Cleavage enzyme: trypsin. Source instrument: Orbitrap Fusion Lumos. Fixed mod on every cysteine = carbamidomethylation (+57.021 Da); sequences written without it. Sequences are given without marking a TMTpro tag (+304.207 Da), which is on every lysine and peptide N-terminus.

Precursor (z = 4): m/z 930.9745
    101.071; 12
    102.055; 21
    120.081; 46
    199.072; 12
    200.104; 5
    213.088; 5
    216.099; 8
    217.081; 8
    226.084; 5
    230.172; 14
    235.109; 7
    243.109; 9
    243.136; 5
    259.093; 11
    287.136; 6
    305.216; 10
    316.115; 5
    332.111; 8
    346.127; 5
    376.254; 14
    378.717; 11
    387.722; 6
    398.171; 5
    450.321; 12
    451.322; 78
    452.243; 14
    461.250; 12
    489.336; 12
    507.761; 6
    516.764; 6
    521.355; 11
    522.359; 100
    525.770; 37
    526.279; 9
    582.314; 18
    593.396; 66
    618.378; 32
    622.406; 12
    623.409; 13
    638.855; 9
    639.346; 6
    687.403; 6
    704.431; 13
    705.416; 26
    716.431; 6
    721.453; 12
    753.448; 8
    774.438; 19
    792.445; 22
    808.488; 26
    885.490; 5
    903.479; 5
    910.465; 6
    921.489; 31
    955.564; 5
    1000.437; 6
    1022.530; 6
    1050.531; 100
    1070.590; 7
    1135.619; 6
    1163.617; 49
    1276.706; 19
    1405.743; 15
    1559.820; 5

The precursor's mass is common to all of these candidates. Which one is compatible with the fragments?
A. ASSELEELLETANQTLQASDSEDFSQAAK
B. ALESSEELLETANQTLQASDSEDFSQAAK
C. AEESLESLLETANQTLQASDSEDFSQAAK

Which one? B, ALESSEELLETANQTLQASDSEDFSQAAK.

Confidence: confident, 99%
Ion assignments:
101.071 immonium Q
102.055 immonium E
120.081 immonium F
199.072 internal ES-H2O
200.104 internal QA
216.099 internal SQ
217.081 internal ES
235.109 internal FS
243.109 internal NQ
243.136 internal LE
259.093 internal EE
287.136 internal TAN
305.216 intact tag
332.111 internal DSE
346.127 internal SEE
376.254 b(1)
451.322 y(1)
489.336 b(2)
522.359 y(2)
593.396 y(3)
618.378 b(3)
687.403 b(4)-H2O
704.431 y(4)-NH3
705.416 b(4)
721.453 y(4)
774.438 b(5)-H2O
792.445 b(5)
808.488 y(5)
903.479 b(6)-H2O
921.489 b(6)
955.564 y(6)
1022.530 a(7)
1050.531 b(7)
1070.590 y(7)
1135.619 a(8)
1163.617 b(8)
1276.706 b(9)
1405.743 b(10)
1559.820 b(12)-H2O